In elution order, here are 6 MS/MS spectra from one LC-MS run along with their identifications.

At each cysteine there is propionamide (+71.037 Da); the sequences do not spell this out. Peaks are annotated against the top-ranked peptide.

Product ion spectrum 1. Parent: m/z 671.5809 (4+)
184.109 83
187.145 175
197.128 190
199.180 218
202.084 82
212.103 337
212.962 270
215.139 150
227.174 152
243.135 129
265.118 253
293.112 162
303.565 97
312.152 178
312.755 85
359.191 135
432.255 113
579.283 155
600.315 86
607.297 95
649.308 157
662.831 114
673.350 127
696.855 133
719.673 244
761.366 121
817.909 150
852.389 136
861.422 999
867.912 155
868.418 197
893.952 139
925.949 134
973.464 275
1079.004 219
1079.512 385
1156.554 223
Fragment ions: 432.255 = y4, 1156.554 = y9, 867.912 = y14^2, 973.464 = y16^2 +PN, 649.308 = y16^3, 1079.004 = y18^2 +PN, 719.673 = y18^3, 215.139 = b2 +LT, 197.128 = b2-18, 312.152 = b3-18, 187.145 = a2, 579.283 = int(PHESK), 868.418 = y14^2 13C, 1079.512 = y18^2 13C
Putative peptide: LTDPVPNPNPHESKPWYYDGLSR isolated at M+1 - very likely, 85%
Modified residues: none
Formula: C122H176N32O37
Calculated monoisotopic mass: 2681.2874 Da
Observed mass: 2682.294 Da (M+1 peak)
Stretches of unproven order: L1-T2, D3-V5, P6-N7, P8-N9, P10-K14, P15-D19, G20-R23

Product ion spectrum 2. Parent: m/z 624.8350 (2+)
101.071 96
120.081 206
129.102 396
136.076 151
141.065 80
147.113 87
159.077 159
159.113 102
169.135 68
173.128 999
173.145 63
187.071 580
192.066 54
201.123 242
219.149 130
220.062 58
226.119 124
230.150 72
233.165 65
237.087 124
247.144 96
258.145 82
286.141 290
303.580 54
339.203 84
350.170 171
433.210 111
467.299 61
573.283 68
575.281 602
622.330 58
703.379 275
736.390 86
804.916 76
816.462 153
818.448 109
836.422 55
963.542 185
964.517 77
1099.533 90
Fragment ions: 237.087 = y1 +W[+31.9898], 350.170 = y2 +L, 575.281 = y4 +PQ, 703.379 = y5 +K, 816.462 = y6 +I, 963.542 = y7 +F, 187.071 = b2 +GE, 286.141 = b3 +V, 433.210 = b4 +F, 159.077 = a2, 258.145 = a3, 219.149 = int(VF-28), 226.119 = int(PQ), 247.144 = int(VF), 339.203 = int(PQL), 467.299 = int(IKPQ), 101.071 = Q immonium, 120.081 = F immonium
Putative peptide: GEVFIKPQLW[+31.9898] - very likely, 90%
Modified residues: dioxidation on W10
Formula: C60H89N13O16
Calculated monoisotopic mass: 1247.6550 Da
Error: +0.3 ppm
Observed mass: 1247.655 Da
Stretches of unproven order: G1-E2, P7-Q8

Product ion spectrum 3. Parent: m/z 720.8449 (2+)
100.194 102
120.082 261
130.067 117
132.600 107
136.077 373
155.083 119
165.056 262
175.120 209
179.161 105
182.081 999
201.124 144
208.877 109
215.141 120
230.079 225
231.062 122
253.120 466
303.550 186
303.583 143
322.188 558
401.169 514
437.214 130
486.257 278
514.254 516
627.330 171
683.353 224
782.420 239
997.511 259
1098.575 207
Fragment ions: 182.081 = y1 +Y, 253.120 = y2 +A, 231.062 = b2 +DD, 401.169 = b4 +LG, 514.254 = b5 +L, 486.257 = a5, 215.141 = int(IT), 136.077 = Y immonium
Putative peptide: DDLGLITSSQSAAY - very likely, 90%
Modified residues: none
Formula: C61H97N15O25
Calculated monoisotopic mass: 1439.6780 Da
Error: -1.9 ppm
Observed mass: 1439.675 Da
Cleavage: one end was not made by the enzyme
Stretches of unproven order: L3-G4, I6-A12

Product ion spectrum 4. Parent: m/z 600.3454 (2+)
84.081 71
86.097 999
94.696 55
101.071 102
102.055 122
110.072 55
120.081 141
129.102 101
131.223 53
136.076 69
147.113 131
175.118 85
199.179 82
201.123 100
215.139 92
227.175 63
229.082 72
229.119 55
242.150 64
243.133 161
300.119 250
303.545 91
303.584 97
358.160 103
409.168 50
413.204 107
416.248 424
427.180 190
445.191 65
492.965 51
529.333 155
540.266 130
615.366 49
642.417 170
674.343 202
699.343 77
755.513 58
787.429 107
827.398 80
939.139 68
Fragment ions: 147.113 = y1 +K, 416.248 = y4 +PTA, 529.333 = y5 +L, 642.417 = y6 +L, 243.133 = b2 +[+27.9949]-TL, 358.160 = b3 +D, 445.191 = b4 +S, 129.102 = y1-18, 201.123 = y2-17, 427.180 = b4-18, 540.266 = b5-18, 102.055 = a1, 215.139 = a2, 199.179 = int(LL-28), 227.175 = int(LL), 229.119 = int(LD), 84.081 = K-17 immonium, 86.097 = L/I immonium
Putative peptide: [+27.9949]-TLDSLLLPTAK - very likely, 85%
Modified residues: formylation on the N-terminus
Formula: C54H94N12O18
Calculated monoisotopic mass: 1198.6809 Da
Error: -3.9 ppm
Observed mass: 1198.676 Da
Stretches of unproven order: T1-L2, P8-A10

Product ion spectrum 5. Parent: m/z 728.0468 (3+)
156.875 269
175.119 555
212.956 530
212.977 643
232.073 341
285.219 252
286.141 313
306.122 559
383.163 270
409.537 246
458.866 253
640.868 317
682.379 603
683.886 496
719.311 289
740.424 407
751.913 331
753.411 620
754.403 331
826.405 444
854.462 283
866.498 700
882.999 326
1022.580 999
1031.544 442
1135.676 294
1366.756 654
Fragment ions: 175.119 = y1 +R, 682.379 = y5, 753.411 = y6 +A, 866.498 = y7 +L, 1022.580 = y9 +GV, 1135.676 = y10 +L, 1366.756 = y13 +SGS, 683.886 = y13^2, 740.424 = y14^2 +L, 882.999 = y17^2 +GDL, 232.073 = b2 +CG, 286.141 = int(GDL)
Putative peptide: CGGQGDLLSGSLGVLAHWALR isolated at M+1 - near certain, 99%
Modified residues: only the fixed ones
Formula: C95H153N29O28S
Calculated monoisotopic mass: 2180.1161 Da
Observed mass: 2181.119 Da (M+1 peak)
Stretches of unproven order: C1-G2, G3-Q4, G5-L7, S9-S11, G13-V14, H17-L20

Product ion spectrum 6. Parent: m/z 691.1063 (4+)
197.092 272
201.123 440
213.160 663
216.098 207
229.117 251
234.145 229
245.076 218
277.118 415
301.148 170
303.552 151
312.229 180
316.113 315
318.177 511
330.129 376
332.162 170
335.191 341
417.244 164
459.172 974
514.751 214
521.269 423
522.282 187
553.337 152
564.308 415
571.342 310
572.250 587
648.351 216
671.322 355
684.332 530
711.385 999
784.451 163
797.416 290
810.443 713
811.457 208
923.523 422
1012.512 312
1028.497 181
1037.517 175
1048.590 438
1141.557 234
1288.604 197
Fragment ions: 234.145 = y2 +SK, 335.191 = y3 +T, 521.269 = y4 +W, 684.332 = y5 +Y, 797.416 = y6 +L, 1012.512 = y8 +SQ, 1141.557 = y9 +E, 1288.604 = y10 +F, 213.160 = b2 +IV, 312.229 = b3 +V, 571.342 = b6 +TSA, 784.451 = b8 +VN, 553.337 = b6-18
Putative peptide: IVVTSAVNPYSLDIFESQLYWTSK isolated at M+1 - very likely, 90%; alternatively IVVTSAVN[+0.9840]PYSLDIFESQLYWTSK - long shot, 10%
Either deamidation, or the instrument picked a heavier isotope.
Modified residues: none
Formula: C129H194N28O39
Calculated monoisotopic mass: 2759.4058 Da
Observed mass: 2760.396 Da (M+1 peak)
Stretches of unproven order: I1-V2, T4-A6, V7-N8, P9-I14, S17-Q18, S23-K24

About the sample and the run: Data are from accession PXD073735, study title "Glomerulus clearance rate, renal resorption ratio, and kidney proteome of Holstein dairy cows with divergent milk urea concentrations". The biological source of the sample is Bos taurus. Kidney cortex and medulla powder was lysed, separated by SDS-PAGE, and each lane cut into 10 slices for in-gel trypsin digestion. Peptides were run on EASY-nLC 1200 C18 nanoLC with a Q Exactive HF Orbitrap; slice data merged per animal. Sample details: strain: German Holstein; material: kidney cortex and medulla; medium: total mixed ration, 15% crude protein. Cleavage enzyme: trypsin. Instrument of acquisition: Q Exactive HF.